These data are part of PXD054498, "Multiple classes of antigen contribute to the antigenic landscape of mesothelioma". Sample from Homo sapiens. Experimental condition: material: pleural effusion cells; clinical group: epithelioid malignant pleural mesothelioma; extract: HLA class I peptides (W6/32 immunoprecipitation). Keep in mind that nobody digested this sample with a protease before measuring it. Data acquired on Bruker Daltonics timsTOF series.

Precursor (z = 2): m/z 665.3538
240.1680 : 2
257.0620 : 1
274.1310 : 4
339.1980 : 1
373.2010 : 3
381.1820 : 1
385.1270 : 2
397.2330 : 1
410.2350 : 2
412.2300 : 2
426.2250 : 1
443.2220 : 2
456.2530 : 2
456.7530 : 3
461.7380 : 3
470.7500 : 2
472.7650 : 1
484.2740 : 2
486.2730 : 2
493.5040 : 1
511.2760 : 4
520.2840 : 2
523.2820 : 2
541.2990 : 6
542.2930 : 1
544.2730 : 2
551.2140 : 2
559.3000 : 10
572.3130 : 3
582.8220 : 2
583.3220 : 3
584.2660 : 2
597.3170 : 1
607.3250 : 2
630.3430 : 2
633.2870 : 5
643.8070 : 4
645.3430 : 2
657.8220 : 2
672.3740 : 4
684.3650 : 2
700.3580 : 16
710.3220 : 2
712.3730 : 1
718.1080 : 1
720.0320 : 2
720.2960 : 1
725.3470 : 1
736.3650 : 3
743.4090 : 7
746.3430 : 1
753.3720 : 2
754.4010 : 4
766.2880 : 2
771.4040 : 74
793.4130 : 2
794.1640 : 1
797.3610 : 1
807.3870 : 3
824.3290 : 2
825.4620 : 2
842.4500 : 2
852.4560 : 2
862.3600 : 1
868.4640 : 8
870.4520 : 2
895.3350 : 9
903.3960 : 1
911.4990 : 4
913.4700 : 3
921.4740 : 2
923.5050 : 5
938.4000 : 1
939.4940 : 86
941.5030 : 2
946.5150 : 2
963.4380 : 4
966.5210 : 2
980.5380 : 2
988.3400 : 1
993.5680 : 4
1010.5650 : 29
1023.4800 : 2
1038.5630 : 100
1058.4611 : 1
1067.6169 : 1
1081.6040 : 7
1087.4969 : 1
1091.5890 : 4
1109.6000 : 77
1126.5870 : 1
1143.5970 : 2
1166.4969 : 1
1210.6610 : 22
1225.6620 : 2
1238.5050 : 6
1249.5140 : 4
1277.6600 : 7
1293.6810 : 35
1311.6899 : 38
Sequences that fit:
* SVQRTQAPAVATT 99%
Modifications: none
Chemical formula: C55H96N18O20
Calculated mass: 1328.7048 Da
Error: -8.9 ppm
Bonds covered: 9 of 12
Source protein: Small ribosomal subunit protein uS5 (RPS2, P15880)
Location: 281-293
Species: Homo sapiens
Precursor neutral mass: 1328.693 Da
Order taken from the database: S1-V2, Q3-T5
Fragment ions: 339.1980 [int. APAV]; 373.2010 [y4-H2O]; 426.2250 [b8-NH3²⁺]; 461.7380 [b9-NH3²⁺]; 511.2760 [b10-NH3²⁺]; 541.2990 [y6-H2O]; 542.2930 [y6-H2O 13C]; 559.3000 [y6]; 572.3130 [b5]; 597.3170 [b12-NH3²⁺]; 630.3430 [y7]; 672.3740 [a6]; 700.3580 [b6]; 743.4090 [a7]; 771.4040 [b7]; 868.4640 [b8]; 911.4990 [a9]; 921.4740 [b9-H2O]; 939.4940 [b9]; 1010.5650 [a10]; 1038.5630 [b10]; 1081.6040 [a11]; 1091.5890 [b11-H2O]; 1109.6000 [b11]; 1126.5870 [y11-NH3]; 1143.5970 [y11]; 1210.6610 [b12]; 1225.6620 [y12-NH3]